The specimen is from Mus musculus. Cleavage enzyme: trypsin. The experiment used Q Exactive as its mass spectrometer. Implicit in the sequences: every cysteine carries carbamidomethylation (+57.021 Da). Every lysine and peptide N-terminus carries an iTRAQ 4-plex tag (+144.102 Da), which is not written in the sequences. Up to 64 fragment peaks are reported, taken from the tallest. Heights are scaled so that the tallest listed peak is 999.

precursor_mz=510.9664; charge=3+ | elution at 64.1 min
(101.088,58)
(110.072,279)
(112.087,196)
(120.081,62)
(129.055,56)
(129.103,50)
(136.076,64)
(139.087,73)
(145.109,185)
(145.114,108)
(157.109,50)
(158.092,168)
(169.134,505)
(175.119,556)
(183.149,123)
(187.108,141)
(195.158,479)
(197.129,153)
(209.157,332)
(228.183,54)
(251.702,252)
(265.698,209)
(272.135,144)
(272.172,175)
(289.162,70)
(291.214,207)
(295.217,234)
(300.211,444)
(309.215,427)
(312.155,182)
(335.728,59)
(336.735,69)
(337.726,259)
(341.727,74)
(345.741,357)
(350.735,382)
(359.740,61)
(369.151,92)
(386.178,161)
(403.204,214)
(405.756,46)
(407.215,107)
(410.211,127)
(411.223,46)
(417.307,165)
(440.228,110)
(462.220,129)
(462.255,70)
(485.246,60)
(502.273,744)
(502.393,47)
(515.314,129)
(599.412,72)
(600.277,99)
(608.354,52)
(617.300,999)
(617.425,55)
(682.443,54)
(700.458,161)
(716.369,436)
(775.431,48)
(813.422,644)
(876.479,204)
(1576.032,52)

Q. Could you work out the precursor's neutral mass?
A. 1529.877 Da [(m/z − 1.00728) × 3].

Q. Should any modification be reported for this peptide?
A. No reportable modification.

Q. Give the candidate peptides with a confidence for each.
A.
1) KISTPVDVNNR 99%

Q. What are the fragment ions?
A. immonium R-NH3 112.09; tag ion 145.11; y1-H2O 157.11; y1-NH3 158.09; int(PV-CO) 169.13; y1 175.12; int(PV) 197.13; b1++ 209.16; b2++ 265.70; y2-NH3 272.14; y2 289.16; b3-H2O++ 300.21; b3++ 309.22; int(PVD) 312.16; b4-H2O++ 350.74; b4++ 359.74; y3-NH3 386.18; y3 403.20; y7++ 407.22; int(PVDV) 411.22; b1 417.31; y4-NH3 485.25; y4 502.27; a2 502.39; b7++ 515.31; b3-H2O 599.41; y5-NH3 600.28; y5 617.30; b3 617.43; b4-H2O 700.46; y6 716.37; y7 813.42

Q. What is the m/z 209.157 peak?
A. The peak at m/z 209.157 is assigned to b1++, which represents the first residue (K), charge 2+.